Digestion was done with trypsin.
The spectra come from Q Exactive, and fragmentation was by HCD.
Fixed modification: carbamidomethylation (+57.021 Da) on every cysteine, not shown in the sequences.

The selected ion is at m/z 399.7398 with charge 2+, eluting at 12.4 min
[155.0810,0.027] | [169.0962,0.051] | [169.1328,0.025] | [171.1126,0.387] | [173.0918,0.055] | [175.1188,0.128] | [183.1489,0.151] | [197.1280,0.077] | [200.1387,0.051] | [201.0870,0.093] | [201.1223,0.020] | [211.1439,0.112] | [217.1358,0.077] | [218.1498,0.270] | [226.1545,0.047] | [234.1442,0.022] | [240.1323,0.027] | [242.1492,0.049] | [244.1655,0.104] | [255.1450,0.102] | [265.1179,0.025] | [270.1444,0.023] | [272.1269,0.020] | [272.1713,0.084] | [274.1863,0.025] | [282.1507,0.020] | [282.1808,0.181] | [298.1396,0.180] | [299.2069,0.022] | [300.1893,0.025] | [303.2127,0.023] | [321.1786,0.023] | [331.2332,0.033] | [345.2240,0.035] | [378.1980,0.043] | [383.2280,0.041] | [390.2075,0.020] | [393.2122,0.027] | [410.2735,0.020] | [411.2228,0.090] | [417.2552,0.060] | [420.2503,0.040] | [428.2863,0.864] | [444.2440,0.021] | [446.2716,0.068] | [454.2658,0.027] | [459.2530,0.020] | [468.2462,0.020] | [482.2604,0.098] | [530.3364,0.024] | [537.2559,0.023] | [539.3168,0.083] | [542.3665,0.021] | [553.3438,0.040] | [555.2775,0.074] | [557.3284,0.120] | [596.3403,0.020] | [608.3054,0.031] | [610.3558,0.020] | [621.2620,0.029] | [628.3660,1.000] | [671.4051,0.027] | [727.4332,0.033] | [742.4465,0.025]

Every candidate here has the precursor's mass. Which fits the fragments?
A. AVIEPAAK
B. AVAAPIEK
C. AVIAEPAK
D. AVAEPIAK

Answer: D

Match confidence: 99%
Annotated peaks:
mz,ion
171.1126,b2
173.0918,internal AE-CO
183.1489,internal PI-CO
200.1387,y2-H2O
201.0870,internal AE
201.1223,y2-NH3
211.1439,internal PI
218.1498,y2
242.1492,b3
282.1808,internal PIA
298.1396,internal AEP
331.2332,y3
410.2735,y4-H2O
411.2228,internal AEPI
428.2863,y4
468.2462,b5
539.3168,y5-H2O
557.3284,y5
610.3558,y6-H2O
628.3660,y6
727.4332,y7